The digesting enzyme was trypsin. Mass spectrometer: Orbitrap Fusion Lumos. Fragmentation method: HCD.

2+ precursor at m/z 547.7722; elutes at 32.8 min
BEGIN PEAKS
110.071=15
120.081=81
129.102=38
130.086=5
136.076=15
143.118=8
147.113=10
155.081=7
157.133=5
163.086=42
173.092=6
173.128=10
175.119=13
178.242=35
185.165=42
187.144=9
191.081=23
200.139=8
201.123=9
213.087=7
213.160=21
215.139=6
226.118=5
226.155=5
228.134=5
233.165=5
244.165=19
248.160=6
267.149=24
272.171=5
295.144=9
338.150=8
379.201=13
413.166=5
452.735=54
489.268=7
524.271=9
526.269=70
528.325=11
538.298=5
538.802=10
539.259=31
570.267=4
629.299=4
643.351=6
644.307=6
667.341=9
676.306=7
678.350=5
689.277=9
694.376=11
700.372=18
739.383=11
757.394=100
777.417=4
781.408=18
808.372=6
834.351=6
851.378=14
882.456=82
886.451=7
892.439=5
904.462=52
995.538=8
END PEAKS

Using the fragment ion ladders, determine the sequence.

For the precursor at m/z 547.7722 in charge state 2+, the neutral mass is 1093.530 Da.

We read the y series from the C-terminus, starting from water plus a proton (19.018):
y1 147.113: +128.095 = K
y2 244.165: +97.052 = P
y? 528.325: +284.160 = a mass that would fit Q + R
y? 643.351: +115.026 = D
y? 700.372: +57.021 = G
y? 757.394: +57.022 = G
y? 904.462: +147.068 = F
Step from the final y ion to the whole peptide (MH+): 190.08 = F with the terminal +43.01

b ions in order from the N-terminus, measured from a proton (1.007):
b1 191.081: +190.074 = F with the terminal +43.01
b2 338.150: +147.069 = F
b? 851.378: +513.228 = an unassigned stretch
MH+ minus water minus the last b ion: 225.15 = a mass that would fit K + P

What the steps support is [+43.0058]-FFGGD[284.160 Da]PK; they leave the rest open.

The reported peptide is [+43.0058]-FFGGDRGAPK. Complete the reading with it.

RGA accounts for the 284.160 gap (calc. 284.160).
The whole peptide comes to 1093.530 Da, against 1093.530 measured.

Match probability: 85%
Peaks accounted for:
147.113	y1
244.165	y2
528.325	y5
643.351	y6
700.372	y7
757.394	y8
379.201	y8++
904.462	y9
452.735	y9++
191.081	b1
338.150	b2
851.378	b8
129.102	y1-H2O
130.086	y1-NH3
226.155	y2-H2O
739.383	y8-H2O
886.451	y9-H2O
834.351	b8-NH3
163.086	a1
539.259	precursor-NH3++
226.118	internal-GAP
120.081	F immonium